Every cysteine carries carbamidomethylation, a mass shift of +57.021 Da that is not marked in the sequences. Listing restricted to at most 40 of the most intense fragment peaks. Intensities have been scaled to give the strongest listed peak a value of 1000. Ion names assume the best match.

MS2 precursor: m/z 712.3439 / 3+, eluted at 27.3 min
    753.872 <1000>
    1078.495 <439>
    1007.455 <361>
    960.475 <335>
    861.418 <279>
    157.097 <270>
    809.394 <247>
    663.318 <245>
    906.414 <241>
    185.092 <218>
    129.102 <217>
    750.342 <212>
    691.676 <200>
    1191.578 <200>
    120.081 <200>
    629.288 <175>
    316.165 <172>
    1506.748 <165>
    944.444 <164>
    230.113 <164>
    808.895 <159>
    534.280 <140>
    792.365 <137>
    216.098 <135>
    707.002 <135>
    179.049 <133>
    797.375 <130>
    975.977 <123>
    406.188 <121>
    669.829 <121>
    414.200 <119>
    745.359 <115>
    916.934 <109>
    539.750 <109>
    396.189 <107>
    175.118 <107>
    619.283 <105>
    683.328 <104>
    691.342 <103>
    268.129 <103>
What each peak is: Imm-F (120.081), a2+ (157.097), y1+ (175.118), b2+ (185.092), internal QS (216.098), internal TQ (230.113), b3-H2O+ (268.129), internal PAF (316.165), b4-H2O+ (396.189), y3+ (406.188), b4+ (414.200), y4+ (534.280), y9++ (539.750), b6+ (629.288), y5+ (663.318), y11++ (669.829), y18+++ (683.328), y13-NH3++ (745.359), y13++ (753.872), y6+ (792.365), b8+ (797.375), y14-H2O++ (808.895), y14-NH3++ (809.394), y15++ (861.418), y7+ (906.414), y16-NH3++ (916.934), b9+ (944.444), y17++ (975.977), y8+ (1007.455), y9+ (1078.495), y10+ (1191.578), y13+ (1506.748)
Leading candidate: SPTQSQPAFLATNEEKCAR [99%]
Modifications: only the fixed ones | Chemical formula: C89H143N27O32S | Backbone bonds with an ion: 14 of 18 | Neutral mass: 2134.010 Da

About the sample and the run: Recorded for this sample: run type: standard. Fragmentation mode: HCD. Origin: chemical peptide synthesis.